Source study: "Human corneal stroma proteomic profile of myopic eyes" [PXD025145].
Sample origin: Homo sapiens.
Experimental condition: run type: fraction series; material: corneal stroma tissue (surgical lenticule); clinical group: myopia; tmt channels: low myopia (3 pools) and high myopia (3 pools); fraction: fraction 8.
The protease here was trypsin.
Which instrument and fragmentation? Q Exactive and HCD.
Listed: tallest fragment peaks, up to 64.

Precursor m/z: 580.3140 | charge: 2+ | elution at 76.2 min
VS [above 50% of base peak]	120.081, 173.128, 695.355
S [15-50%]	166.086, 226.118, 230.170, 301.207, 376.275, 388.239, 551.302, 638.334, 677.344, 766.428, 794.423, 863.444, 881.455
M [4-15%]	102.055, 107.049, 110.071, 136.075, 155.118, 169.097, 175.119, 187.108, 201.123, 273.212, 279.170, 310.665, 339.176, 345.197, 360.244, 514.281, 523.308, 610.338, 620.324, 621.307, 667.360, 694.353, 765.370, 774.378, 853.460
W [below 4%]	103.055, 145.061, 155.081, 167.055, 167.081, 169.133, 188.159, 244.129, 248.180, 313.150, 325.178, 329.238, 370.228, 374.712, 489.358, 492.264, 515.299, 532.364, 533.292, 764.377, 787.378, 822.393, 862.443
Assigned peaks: 166.086: y1; 279.170: y2; 301.207: b1; 388.239: b2; 551.302: b3; 638.334: b4; 695.355: b5; 794.423: b6; 881.455: b7; 370.228: b2-H2O; 533.292: b3-H2O; 620.324: b4-H2O; 677.344: b5-H2O; 863.444: b7-H2O; 273.212: a1; 360.244: a2; 523.308: a3; 610.338: a4; 667.360: a5; 766.428: a6; 853.460: a7; 145.061: SG internal; 169.097: VS-H2O internal; 173.128: SL-CO internal; 187.108: VS internal; 201.123: SL internal; 226.118: SGV-H2O internal; 244.129: SGV internal; 120.081: imm(F); 136.075: imm(Y); 230.170: cleaved tag
Interpretation: (tmt)-ASYSGVSLF
Match confidence: 99%
Runners-up: none found
Formula: C51[13C]4H83N10[15N]O16; Calculated mass: 1158.6124 Da; Explained intensity: 81%; Cleavages seen: 8 of 8; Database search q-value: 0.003; Protein match: Decorin (DCN, P07585); Precursor neutral mass: 1158.613 Da; Peptide ends: one end was not made by the enzyme